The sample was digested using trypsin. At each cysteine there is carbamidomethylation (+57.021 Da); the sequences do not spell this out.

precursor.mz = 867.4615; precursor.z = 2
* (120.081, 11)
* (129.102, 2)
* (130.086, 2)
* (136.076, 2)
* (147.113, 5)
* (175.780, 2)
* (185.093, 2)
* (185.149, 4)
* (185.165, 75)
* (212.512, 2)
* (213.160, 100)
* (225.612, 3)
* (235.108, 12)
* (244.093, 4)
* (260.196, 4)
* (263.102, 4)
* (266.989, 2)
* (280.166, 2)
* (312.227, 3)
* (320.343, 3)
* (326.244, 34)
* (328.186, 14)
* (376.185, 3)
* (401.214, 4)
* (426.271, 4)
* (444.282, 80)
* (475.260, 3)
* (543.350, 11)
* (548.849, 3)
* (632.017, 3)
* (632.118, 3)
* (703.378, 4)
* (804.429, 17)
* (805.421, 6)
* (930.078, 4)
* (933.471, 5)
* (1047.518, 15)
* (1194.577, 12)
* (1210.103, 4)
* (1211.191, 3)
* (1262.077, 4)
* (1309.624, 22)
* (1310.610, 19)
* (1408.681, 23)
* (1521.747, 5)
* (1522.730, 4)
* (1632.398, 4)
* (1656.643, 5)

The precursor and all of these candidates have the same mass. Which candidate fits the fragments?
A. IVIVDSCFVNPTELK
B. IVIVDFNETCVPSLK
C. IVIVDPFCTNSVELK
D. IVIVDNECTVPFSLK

Final answer: B, IVIVDFNETCVPSLK. Tally of matched b and y ions: 8 for A, 14 for B, 8 for C and 8 for D.

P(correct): 99%
Peak identities:
m/z 147.113: y1
m/z 260.196: y2
m/z 444.282: y4
m/z 543.350: y5
m/z 703.378: y6
m/z 804.429: y7
m/z 933.471: y8
m/z 1047.518: y9
m/z 1194.577: y10
m/z 1309.624: y11
m/z 1408.681: y12
m/z 1521.747: y13
m/z 213.160: b2
m/z 326.244: b3
m/z 129.102: y1-H2O
m/z 130.086: y1-NH3
m/z 426.271: y4-H2O
m/z 185.165: a2
m/z 185.093: internal PS
m/z 235.108: internal DF-CO
m/z 244.093: internal NE
m/z 263.102: internal DF
m/z 312.227: internal VIV
m/z 328.186: internal IVD
m/z 120.081: immonium F